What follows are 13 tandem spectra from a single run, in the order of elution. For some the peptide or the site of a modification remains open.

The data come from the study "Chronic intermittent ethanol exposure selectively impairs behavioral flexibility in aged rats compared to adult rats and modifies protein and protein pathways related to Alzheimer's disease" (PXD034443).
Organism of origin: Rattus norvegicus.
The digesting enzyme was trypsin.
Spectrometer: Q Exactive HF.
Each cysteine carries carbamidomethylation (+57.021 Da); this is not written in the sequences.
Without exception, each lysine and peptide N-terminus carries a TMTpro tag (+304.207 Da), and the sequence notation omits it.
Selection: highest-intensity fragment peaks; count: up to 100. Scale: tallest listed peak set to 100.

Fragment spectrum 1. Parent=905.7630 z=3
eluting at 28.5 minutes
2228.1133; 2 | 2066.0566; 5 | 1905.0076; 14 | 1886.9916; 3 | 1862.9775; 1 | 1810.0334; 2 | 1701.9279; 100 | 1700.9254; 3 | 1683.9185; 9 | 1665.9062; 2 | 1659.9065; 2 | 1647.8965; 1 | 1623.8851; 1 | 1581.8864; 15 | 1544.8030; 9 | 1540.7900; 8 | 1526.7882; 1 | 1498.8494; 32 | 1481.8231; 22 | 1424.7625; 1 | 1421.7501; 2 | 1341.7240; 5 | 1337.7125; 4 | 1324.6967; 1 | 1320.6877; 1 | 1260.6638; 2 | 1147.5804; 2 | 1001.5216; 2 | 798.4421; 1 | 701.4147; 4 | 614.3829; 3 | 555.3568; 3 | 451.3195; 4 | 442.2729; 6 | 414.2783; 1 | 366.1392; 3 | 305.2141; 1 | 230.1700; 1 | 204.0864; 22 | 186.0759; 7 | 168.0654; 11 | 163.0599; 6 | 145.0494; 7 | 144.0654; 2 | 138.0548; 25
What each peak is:
ion	m/z
HexNAc fragment oxonium	138.0548
HexNAc fragment oxonium	144.0654
HexNAc-2H2O oxonium	168.0654
HexNAc-H2O oxonium	186.0759
HexNAc oxonium	204.0864
cleaved tag	305.2141
HexHexNAc oxonium	366.1392
a1	414.2783
b1	442.2729
y1	451.3195
b2	555.3568
y2	614.3829
y3	701.4147
b4	798.4421
Y0	1498.8494
Y1	1701.9279
Y2	1905.0076
Ranking:
* HIN(HexNAc2Hex5)ESYK, probable
Formula: C101[13C]14H185N15[15N]4O54
Neutral mass: 2714.267 Da

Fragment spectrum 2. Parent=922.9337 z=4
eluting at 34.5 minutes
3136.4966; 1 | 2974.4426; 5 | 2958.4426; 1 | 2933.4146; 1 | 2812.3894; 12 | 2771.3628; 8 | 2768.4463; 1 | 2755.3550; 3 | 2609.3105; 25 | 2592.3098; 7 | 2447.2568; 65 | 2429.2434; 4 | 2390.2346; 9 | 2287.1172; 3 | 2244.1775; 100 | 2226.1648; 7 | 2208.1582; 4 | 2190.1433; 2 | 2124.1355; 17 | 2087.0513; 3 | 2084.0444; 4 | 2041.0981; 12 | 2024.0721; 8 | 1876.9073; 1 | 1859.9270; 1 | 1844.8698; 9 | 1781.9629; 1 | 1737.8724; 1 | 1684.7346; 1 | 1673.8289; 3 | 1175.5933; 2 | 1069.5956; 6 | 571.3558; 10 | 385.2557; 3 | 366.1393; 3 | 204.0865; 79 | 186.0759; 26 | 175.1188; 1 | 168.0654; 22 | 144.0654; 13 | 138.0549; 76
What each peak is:
ion	m/z
HexNAc fragment oxonium	138.0549
HexNAc fragment oxonium	144.0654
HexNAc-2H2O oxonium	168.0654
y1	175.1188
HexNAc-H2O oxonium	186.0759
HexNAc oxonium	204.0865
HexHexNAc oxonium	366.1393
y3	385.2557
y5	571.3558
b4	1069.5956
precursor++	1844.8698
Y0	2041.0981
Y1	2244.1775
Y1+Fuc	2390.2346
Y2	2447.2568
Y3	2609.3105
Y4	2771.3628
Y5	2933.4146
Ranking:
* GCKDN(HexNAc5Hex3Fuc1)ATDSVPLR, probable
Formula: C137[13C]14H252N26[15N]4O72S
Neutral mass: 3687.706 Da

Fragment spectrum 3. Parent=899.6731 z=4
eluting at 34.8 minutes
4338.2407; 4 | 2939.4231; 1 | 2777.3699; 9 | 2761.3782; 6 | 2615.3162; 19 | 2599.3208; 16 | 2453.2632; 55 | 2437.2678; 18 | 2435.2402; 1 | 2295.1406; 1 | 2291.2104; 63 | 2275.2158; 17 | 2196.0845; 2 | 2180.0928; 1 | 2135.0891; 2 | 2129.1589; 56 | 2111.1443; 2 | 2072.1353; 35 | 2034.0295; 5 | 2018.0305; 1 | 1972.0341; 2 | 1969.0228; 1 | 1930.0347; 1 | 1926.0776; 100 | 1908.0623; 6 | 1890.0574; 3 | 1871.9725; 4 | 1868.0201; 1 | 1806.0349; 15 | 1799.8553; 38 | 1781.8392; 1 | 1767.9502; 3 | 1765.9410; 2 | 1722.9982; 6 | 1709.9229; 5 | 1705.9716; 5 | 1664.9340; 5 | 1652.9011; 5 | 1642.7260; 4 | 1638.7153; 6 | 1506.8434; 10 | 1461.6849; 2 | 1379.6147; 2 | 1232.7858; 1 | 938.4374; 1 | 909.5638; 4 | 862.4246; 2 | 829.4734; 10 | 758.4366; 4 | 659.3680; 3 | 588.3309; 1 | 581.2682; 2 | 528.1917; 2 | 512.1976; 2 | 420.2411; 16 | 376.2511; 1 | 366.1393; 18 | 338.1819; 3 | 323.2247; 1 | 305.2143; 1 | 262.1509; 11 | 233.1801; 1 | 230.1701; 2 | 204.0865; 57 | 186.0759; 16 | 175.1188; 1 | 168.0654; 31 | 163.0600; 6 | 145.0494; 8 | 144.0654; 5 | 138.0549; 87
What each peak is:
ion	m/z
HexNAc fragment oxonium	138.0549
HexNAc fragment oxonium	144.0654
HexNAc-2H2O oxonium	168.0654
y1	175.1188
HexNAc-H2O oxonium	186.0759
HexNAc oxonium	204.0865
y2	262.1509
cleaved tag	305.2143
HexHexNAc oxonium	366.1393
b1	420.2411
Hex2HexNAc oxonium	528.1917
b3	909.5638
b6	1232.7858
Y0	1722.9982
Y1	1926.0776
Y2	2129.1589
Y3	2291.2104
Y4	2453.2632
Y5	2615.3162
Ranking:
* DGKPLLNDSR carrying about 1873 Da of N-glycan of unsettled composition, probable
Neutral mass: 3594.663 Da

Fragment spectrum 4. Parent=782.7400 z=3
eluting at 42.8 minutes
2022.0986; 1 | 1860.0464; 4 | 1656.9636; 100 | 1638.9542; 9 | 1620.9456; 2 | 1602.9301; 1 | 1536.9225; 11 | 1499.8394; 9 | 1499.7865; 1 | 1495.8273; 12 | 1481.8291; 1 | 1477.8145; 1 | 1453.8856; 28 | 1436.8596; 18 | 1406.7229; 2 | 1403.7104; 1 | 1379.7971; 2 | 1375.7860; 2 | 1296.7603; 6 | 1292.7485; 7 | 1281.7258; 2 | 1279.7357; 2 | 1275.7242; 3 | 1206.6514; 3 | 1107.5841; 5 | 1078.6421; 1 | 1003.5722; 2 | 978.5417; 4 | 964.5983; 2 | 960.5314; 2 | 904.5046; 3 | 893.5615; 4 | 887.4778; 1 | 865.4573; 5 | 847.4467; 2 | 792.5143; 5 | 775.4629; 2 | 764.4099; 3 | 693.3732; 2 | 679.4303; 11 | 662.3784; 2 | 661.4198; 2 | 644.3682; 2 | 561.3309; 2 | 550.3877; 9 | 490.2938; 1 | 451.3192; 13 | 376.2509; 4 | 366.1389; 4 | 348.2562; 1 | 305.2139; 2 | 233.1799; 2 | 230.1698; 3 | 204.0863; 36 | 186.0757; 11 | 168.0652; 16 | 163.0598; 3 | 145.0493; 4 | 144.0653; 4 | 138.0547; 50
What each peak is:
ion	m/z
HexNAc fragment oxonium	138.0547
HexNAc fragment oxonium	144.0653
HexNAc-2H2O oxonium	168.0652
HexNAc-H2O oxonium	186.0757
HexNAc oxonium	204.0863
cleaved tag	305.2139
a1	348.2562
HexHexNAc oxonium	366.1389
b1	376.2509
y1	451.3192
b2	490.2938
y2	550.3877
b3	561.3309
b4-H2O	644.3682
y3-H2O	661.4198
b4	662.3784
y3	679.4303
b5	775.4629
y4	792.5143
b6-NH3	887.4778
y5	893.5615
b6	904.5046
y6	964.5983
b7	1003.5722
y7	1078.6421
Y0	1453.8856
Y1	1656.9636
Y2	1860.0464
Y3	2022.0986
Ranking:
* AN(HexNAc2Hex3)ATIEVK, probable
Formula: C86[13C]14H170N14[15N]4O44
Neutral mass: 2345.198 Da

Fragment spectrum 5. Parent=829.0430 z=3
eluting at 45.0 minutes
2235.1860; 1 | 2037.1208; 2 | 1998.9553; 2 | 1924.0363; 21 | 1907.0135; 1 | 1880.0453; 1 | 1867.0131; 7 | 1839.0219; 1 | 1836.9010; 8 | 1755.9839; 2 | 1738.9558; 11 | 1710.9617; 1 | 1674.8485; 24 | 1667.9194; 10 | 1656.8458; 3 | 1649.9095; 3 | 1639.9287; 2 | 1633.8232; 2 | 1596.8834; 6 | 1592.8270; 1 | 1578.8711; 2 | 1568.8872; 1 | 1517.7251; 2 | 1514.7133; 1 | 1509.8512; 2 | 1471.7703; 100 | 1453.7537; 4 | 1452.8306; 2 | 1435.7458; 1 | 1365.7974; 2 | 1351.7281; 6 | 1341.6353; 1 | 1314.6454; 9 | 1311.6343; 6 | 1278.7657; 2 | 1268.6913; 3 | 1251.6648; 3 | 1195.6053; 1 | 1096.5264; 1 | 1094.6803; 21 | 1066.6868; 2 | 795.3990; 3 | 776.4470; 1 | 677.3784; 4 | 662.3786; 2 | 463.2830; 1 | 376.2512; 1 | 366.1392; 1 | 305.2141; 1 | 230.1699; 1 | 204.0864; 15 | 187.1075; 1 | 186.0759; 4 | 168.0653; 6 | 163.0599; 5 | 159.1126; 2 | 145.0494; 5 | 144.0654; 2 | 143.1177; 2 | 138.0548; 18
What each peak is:
ion	m/z
HexNAc fragment oxonium	138.0548
HexNAc fragment oxonium	144.0654
int(SV-CO)	159.1126
HexNAc-2H2O oxonium	168.0653
HexNAc-H2O oxonium	186.0759
int(SV)	187.1075
HexNAc oxonium	204.0864
cleaved tag	305.2141
HexHexNAc oxonium	366.1392
b1	376.2512
b2	463.2830
b4	677.3784
b5	776.4470
Y0	1268.6913
Y1	1471.7703
Y2	1674.8485
Y3	1836.9010
Y4	1998.9553
Ranking:
* ASVDVFGN(HexNAc2Hex5)R, probable
Formula: C95[13C]7H166N16[15N]2O52
Neutral mass: 2484.107 Da

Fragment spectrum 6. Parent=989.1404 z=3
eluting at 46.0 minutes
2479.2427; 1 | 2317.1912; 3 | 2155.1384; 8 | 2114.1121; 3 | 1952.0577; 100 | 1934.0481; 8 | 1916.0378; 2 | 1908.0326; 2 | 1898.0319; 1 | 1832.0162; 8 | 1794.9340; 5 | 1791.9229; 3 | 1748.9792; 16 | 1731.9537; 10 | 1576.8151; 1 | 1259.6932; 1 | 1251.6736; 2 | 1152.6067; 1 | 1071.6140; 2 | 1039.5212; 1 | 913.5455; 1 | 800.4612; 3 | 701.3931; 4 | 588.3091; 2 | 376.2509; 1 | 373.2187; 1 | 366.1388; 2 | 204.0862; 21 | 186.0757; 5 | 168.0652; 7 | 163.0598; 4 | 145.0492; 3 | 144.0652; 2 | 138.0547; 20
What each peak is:
ion	m/z
HexNAc fragment oxonium	138.0547
HexNAc fragment oxonium	144.0652
HexNAc-2H2O oxonium	168.0652
HexNAc-H2O oxonium	186.0757
HexNAc oxonium	204.0862
HexHexNAc oxonium	366.1388
y3	373.2187
b1	376.2509
y5	588.3091
y6	701.3931
y7	800.4612
y8	913.5455
y10	1071.6140
y12	1259.6932
Y0	1748.9792
Y1	1952.0577
Y2	2155.1384
Y3	2317.1912
Y4	2479.2427
Ranking:
* AN(HexNAc2Hex5)STGTLVITNPTR, probable
Formula: C114[13C]7H206N22[15N]2O60
Neutral mass: 2964.399 Da

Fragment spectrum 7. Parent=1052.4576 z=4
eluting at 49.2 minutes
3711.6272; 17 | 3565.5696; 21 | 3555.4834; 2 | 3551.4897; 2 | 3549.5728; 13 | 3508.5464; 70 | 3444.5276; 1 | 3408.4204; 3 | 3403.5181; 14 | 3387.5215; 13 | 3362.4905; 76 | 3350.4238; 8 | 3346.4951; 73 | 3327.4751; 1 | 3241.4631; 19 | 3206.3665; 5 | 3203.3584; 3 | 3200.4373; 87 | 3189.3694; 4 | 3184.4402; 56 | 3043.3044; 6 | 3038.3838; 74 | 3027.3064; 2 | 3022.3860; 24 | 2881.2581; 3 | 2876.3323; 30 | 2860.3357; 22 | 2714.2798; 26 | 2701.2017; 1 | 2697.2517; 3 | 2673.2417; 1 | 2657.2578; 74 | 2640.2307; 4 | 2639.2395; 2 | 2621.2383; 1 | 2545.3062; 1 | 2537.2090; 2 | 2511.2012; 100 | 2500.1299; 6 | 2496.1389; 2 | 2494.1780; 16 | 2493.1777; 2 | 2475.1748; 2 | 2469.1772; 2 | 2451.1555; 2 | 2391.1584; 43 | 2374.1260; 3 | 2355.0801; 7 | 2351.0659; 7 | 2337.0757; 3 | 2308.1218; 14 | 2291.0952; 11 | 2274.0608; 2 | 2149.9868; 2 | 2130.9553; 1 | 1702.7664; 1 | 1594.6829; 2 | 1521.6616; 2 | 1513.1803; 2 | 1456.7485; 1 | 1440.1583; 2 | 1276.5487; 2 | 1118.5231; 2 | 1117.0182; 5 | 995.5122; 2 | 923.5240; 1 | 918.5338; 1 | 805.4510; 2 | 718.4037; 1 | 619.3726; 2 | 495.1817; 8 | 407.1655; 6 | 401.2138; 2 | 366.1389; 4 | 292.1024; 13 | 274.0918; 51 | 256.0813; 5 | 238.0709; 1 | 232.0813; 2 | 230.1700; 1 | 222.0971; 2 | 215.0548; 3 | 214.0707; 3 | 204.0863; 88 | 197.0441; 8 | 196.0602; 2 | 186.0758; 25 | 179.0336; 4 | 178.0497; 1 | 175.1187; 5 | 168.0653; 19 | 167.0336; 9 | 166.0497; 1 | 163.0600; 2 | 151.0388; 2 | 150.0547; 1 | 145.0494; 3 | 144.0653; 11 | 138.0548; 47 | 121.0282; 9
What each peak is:
ion	m/z
HexNAc fragment oxonium	138.0548
HexNAc fragment oxonium	144.0653
HexNAc-2H2O oxonium	168.0653
y1	175.1187
HexNAc-H2O oxonium	186.0758
HexNAc oxonium	204.0863
NeuAc-H2O oxonium	274.0918
NeuAc oxonium	292.1024
HexHexNAc oxonium	366.1389
y3	401.2138
b4	619.3726
b5	805.4510
b6	918.5338
y10	1276.5487
Y0	2308.1218
Y1	2511.2012
Y1+Fuc	2657.2578
Y2	2714.2798
Y2+Fuc	2860.3357
Y3	2876.3323
Y4	3038.3838
Y5	3200.4373
Ranking:
* GGSLWLN(HexNAc4Hex4Fuc1NeuAc1)CSTNCPRPER with an M+1 precursor, probable
Formula: C163[13C]7H274N34[15N]2O82S2
Neutral mass: 4205.801 Da (M+1 peak)

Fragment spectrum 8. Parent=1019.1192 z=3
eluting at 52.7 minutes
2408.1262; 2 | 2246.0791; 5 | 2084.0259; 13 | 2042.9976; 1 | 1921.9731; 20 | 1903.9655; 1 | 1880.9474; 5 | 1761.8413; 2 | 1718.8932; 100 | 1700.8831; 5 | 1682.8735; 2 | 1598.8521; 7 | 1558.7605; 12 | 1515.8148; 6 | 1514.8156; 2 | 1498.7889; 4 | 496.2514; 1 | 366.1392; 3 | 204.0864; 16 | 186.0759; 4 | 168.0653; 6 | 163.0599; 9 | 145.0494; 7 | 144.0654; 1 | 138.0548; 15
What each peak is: -
Ranking: no peptide assigned
Neutral mass: 3054.336 Da

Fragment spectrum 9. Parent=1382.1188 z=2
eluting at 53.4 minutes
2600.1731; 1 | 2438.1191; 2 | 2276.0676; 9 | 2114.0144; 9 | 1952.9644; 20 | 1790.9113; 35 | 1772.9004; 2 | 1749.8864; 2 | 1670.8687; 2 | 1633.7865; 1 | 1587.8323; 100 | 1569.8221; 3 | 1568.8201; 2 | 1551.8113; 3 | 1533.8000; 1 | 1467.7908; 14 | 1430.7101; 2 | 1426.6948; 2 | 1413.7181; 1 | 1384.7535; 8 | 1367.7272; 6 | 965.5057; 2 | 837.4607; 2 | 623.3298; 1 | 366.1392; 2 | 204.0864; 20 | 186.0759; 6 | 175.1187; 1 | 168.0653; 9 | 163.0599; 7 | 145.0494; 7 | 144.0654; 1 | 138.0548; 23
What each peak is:
ion	m/z
HexNAc fragment oxonium	138.0548
HexNAc fragment oxonium	144.0654
HexNAc-2H2O oxonium	168.0653
y1	175.1187
HexNAc-H2O oxonium	186.0759
HexNAc oxonium	204.0864
HexHexNAc oxonium	366.1392
y4	623.3298
y6	837.4607
Y0	1384.7535
Y1	1587.8323
Y2	1790.9113
Y3	1952.9644
Ranking:
* N(HexNAc2Hex6)ETIWYVR, probable
Formula: C110[13C]7H184N16[15N]2O57
Neutral mass: 2762.223 Da

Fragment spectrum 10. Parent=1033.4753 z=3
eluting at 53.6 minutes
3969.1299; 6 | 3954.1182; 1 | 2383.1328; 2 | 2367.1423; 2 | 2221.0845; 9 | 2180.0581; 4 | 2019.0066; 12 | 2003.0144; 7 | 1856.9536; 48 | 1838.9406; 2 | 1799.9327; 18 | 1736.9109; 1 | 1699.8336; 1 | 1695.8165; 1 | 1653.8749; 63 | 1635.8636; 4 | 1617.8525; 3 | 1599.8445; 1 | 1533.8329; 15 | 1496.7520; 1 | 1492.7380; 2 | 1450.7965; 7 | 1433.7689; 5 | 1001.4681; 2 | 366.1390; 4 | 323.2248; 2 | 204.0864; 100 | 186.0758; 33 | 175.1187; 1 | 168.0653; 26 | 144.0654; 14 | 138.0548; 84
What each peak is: -
Ranking: no reliable match
Neutral mass: 3097.404 Da

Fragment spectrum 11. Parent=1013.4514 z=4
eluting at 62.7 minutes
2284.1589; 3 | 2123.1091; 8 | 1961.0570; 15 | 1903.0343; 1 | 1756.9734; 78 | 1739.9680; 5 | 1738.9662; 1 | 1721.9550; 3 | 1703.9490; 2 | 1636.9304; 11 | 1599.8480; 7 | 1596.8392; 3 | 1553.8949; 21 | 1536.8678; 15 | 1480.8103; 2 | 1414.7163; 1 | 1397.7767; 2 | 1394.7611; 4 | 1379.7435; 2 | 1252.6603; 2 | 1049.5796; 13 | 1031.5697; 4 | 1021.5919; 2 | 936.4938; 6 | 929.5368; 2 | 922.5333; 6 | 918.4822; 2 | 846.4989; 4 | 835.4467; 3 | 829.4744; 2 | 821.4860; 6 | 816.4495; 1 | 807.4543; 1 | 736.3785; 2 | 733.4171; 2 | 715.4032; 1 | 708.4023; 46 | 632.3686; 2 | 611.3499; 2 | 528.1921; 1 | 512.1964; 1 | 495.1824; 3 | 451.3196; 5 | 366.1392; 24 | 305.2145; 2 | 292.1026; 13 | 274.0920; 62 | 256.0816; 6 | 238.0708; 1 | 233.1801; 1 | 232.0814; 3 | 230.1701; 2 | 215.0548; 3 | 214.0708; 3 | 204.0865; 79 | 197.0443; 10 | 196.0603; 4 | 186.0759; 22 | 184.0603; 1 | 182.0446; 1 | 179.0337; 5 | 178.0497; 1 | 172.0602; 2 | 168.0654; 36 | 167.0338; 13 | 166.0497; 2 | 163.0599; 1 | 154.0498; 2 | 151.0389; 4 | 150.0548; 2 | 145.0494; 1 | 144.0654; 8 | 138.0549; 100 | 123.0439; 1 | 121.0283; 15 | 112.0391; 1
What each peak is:
ion	m/z
HexNAc fragment oxonium	138.0549
HexNAc fragment oxonium	144.0654
HexNAc-2H2O oxonium	168.0654
HexNAc-H2O oxonium	186.0759
HexNAc oxonium	204.0865
cleaved tag	305.2145
HexHexNAc oxonium	366.1392
y1	451.3196
HexHexNAcFuc oxonium	512.1964
Hex2HexNAc oxonium	528.1921
y2	611.3499
b4	632.3686
y3	708.4023
b5-H2O	715.4032
b5	733.4171
y4	821.4860
b6-NH3	829.4744
b6	846.4989
y5	922.5333
Y0	1553.8949
Y1	1756.9734
Y1+Fuc	1903.0343
Y4	2284.1589
Ranking:
* GGNVTLPCK plus an N-glycan near 2497 Da; its composition is open, probable
Neutral mass: 4049.776 Da

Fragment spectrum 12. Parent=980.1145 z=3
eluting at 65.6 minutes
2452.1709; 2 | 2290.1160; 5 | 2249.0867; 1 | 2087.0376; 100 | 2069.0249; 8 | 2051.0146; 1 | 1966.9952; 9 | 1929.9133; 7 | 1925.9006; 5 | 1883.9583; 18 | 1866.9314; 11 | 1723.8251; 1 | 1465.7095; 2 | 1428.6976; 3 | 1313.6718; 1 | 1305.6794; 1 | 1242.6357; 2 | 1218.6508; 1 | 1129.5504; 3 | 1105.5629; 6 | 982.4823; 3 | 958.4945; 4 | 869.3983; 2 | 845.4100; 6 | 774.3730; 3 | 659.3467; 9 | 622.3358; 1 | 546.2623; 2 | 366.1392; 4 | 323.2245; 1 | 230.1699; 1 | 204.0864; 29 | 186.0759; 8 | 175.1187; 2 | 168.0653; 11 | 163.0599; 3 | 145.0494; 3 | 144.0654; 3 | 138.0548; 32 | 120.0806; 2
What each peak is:
ion	m/z
immonium F	120.0806
HexNAc fragment oxonium	138.0548
HexNAc fragment oxonium	144.0654
HexNAc-2H2O oxonium	168.0653
y1	175.1187
HexNAc-H2O oxonium	186.0759
HexNAc oxonium	204.0864
HexHexNAc oxonium	366.1392
y4	546.2623
y5	659.3467
y6	774.3730
y7	845.4100
y8	958.4945
y9	1105.5629
y10	1218.6508
y11	1305.6794
y12	1465.7095
Y0	1883.9583
Y1	2087.0376
Y2	2290.1160
Y3	2452.1709
Ranking:
* N(HexNAc2Hex4)CSIFLADINQER, probable
Formula: C114[13C]7H197N23[15N]2O56S
Neutral mass: 2937.322 Da

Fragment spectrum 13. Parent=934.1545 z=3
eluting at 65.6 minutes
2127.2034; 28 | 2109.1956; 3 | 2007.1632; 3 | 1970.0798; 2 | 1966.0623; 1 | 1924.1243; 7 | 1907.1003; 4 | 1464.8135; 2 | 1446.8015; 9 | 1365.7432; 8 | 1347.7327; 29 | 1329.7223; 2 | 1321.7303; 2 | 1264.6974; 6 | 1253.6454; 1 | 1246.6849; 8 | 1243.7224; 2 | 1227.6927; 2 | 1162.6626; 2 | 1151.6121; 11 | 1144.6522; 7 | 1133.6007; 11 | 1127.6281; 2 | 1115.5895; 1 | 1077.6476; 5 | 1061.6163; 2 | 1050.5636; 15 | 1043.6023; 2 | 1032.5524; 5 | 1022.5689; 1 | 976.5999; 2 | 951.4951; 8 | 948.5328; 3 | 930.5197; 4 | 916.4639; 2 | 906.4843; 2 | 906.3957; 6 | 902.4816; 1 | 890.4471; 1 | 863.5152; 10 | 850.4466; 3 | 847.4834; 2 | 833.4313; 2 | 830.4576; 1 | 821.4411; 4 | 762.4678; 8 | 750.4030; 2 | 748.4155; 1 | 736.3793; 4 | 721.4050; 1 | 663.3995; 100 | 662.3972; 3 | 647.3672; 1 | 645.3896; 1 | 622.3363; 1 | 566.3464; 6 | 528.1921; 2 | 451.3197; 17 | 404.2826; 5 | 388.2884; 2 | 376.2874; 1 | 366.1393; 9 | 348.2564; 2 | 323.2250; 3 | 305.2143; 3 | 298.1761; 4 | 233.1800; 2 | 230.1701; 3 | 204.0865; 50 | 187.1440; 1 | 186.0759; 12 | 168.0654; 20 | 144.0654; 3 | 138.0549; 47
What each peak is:
ion	m/z
HexNAc fragment oxonium	138.0549
HexNAc fragment oxonium	144.0654
HexNAc-2H2O oxonium	168.0654
HexNAc-H2O oxonium	186.0759
HexNAc oxonium	204.0865
int(TVP)	298.1761
cleaved tag	305.2143
HexHexNAc oxonium	366.1393
a1	376.2874
b1	404.2826
y1	451.3197
Hex2HexNAc oxonium	528.1921
y2	566.3464
y3-H2O	645.3896
b3	647.3672
y3	663.3995
b4	748.4155
y4	762.4678
b5-NH3	830.4576
b5	847.4834
y5	863.5152
b6-H2O	930.5197
b6	948.5328
y6	976.5999
b7-H2O	1043.6023
b7	1061.6163
y7	1077.6476
b8-H2O	1144.6522
b8	1162.6626
b9-H2O	1243.7224
Y0	1924.1243
Y1	2127.2034
Ranking:
* VNETVTITVPDK carrying about 876 Da of N-glycan of unsettled composition, probable
Neutral mass: 2799.442 Da